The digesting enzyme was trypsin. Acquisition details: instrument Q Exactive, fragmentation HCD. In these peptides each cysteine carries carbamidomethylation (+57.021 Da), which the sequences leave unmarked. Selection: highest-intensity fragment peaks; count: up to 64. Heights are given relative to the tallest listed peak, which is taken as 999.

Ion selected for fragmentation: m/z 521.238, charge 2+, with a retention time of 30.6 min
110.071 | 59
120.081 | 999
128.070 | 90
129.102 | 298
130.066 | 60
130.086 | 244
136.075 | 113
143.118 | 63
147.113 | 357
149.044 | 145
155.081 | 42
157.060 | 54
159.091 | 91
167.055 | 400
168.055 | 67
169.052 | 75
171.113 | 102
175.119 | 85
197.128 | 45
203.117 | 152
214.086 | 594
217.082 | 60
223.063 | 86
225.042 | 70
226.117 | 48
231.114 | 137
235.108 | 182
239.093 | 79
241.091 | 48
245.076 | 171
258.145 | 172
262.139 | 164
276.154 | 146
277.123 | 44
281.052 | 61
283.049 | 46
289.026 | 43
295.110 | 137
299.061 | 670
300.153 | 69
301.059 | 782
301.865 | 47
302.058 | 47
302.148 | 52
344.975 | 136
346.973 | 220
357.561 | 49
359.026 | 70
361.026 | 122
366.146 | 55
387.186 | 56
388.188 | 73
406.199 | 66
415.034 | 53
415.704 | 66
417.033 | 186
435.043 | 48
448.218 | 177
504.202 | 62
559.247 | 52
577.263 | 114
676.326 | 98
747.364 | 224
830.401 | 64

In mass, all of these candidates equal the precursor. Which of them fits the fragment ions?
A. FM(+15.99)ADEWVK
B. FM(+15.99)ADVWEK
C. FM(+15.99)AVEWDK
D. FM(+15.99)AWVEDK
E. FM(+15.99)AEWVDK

Option: C; peptide: FM(+15.99)AVEWDK.

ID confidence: 0.99
Ion assignments: 147.113 = y1 +K, 262.139 = y2 +D, 448.218 = y3 +W, 577.263 = y4 +E, 676.326 = y5 +V, 747.364 = y6 +A, 295.110 = b2 +FM(+15.99), 366.146 = b3 +A, 129.102 = y1-H2O, 130.086 = y1-NH3, 559.247 = y4-H2O, 830.401 = y7-CH4SO, 231.114 = b2-CH4SO, 302.148 = b3-CH4SO, 300.153 = internal AVE, 120.081 = immonium F, 159.091 = immonium W